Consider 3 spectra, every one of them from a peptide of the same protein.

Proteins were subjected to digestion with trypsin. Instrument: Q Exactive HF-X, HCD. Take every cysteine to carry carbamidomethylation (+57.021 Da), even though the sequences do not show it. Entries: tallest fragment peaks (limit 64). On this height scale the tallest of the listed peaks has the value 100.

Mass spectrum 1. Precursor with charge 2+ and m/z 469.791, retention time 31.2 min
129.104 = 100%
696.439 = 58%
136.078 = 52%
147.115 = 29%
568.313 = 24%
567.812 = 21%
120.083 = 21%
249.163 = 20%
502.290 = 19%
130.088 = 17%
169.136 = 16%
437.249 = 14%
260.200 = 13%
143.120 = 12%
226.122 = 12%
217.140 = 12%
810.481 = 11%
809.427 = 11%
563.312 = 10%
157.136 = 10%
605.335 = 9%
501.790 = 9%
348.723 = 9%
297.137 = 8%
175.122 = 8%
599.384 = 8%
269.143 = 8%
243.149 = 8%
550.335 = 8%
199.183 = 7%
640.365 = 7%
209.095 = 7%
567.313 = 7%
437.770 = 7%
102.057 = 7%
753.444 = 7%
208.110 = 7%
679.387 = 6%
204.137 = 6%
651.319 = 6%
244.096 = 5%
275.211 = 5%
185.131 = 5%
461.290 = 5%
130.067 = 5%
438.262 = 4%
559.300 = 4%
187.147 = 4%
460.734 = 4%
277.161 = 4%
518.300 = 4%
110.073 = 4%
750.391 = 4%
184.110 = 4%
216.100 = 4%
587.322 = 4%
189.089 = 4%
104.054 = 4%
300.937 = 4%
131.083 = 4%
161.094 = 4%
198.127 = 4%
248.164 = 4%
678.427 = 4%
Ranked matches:
1. KNPPIEIK (prob. 90%)
Assignments:
102.057	E immonium
129.104	y1-H2O
130.088	y1-NH3
147.115	y1
226.122	b2-NH3
243.149	b2
260.200	y2
348.723	y6^2
550.335	internal PPIEI
599.384	y5
678.427	y6-H2O
679.387	b6
696.439	y6
810.481	y7

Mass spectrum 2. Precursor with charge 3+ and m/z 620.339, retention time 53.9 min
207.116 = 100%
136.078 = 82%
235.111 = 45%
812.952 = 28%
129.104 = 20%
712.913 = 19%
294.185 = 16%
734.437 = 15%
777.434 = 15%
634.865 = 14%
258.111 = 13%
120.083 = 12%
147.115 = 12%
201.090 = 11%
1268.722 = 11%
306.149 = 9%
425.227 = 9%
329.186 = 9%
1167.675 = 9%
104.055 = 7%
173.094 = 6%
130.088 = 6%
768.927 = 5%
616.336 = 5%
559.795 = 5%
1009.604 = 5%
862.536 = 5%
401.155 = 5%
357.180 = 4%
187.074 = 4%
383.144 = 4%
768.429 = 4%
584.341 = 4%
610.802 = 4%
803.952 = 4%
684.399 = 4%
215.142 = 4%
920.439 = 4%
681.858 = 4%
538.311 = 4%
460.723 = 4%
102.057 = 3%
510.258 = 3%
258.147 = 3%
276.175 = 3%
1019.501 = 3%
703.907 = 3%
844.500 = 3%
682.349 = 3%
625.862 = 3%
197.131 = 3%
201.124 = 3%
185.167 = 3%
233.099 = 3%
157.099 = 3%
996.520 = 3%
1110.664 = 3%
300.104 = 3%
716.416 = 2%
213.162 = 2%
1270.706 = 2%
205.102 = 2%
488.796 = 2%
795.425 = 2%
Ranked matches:
1. AYAEGVTGTFKPVIMFK (prob. 99%)
Assignments:
102.057	E immonium
104.055	M immonium
120.083	F immonium
129.104	y1-H2O
130.088	y1-NH3
136.078	Y immonium
147.115	y1
157.099	internal GV
173.094	internal AE-CO
185.167	internal VI-CO
187.074	internal EG
197.131	internal PV
201.090	internal AE
201.124	internal VT
207.116	a2
213.162	internal VI
235.111	b2
258.111	internal AEG
258.147	internal GVT
276.175	y2-H2O
294.185	y2
306.149	b3
357.180	internal AEGV
425.227	y3
538.311	y4
584.341	y10^2
625.862	y11-H2O^2
634.865	y11^2
684.399	y12^2
703.907	y13-H2O^2
712.913	y13^2
734.437	y6
768.429	y14-H2O^2
768.927	y14-NH3^2
777.434	y14^2
803.952	y15-H2O^2
812.952	y15^2
862.536	y7
1009.604	y8
1167.675	y10
1268.722	y11

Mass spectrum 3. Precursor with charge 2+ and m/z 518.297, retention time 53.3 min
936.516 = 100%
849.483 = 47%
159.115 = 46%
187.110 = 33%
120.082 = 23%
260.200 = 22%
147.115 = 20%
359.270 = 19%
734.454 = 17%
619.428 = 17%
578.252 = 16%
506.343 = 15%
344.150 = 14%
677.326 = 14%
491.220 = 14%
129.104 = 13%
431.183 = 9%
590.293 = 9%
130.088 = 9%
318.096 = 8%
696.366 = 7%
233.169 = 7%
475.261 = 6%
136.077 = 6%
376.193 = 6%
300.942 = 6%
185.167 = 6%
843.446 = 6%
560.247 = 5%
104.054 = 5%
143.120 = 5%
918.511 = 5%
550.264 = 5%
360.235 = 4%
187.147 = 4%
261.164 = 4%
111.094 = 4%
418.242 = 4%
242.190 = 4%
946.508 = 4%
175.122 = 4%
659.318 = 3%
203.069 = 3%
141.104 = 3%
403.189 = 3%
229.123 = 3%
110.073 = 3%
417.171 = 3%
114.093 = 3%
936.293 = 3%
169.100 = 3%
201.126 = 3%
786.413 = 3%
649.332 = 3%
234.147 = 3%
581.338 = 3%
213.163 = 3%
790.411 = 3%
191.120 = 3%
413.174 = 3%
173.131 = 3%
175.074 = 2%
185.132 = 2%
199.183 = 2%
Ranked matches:
1. VSDDLFVLK (prob. 99%)
Assignments:
120.082	F immonium
129.104	y1-H2O
130.088	y1-NH3
147.115	y1
159.115	a2
169.100	b2-H2O
175.074	internal SD-CO
185.167	internal VL-CO
187.110	b2
201.126	internal DL-CO
203.069	internal SD
213.163	internal VL
229.123	internal DL
233.169	internal LF-CO
242.190	y2-H2O
260.200	y2
261.164	internal LF
318.096	internal SDD
344.150	internal DDL
359.270	y3
360.235	internal LFV
376.193	internal DLF
417.171	b4
431.183	internal SDDL
475.261	internal DLFV
491.220	internal DDLF
506.343	y4
619.428	y5
649.332	a6
659.318	b6-H2O
677.326	b6
734.454	y6
849.483	y7
918.511	y8-H2O
936.516	y8

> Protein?
Type III restriction-modification system DNA endonuclease res (hsdR, A0A1Z5AXF8, Carnobacterium maltaromaticum).

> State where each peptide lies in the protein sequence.
VSDDLFVLK (49-57), AYAEGVTGTFKPVIMFK (182-198), KNPPIEIK (408-415).

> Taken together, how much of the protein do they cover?
Out of 809 residues, 34; that is 4%.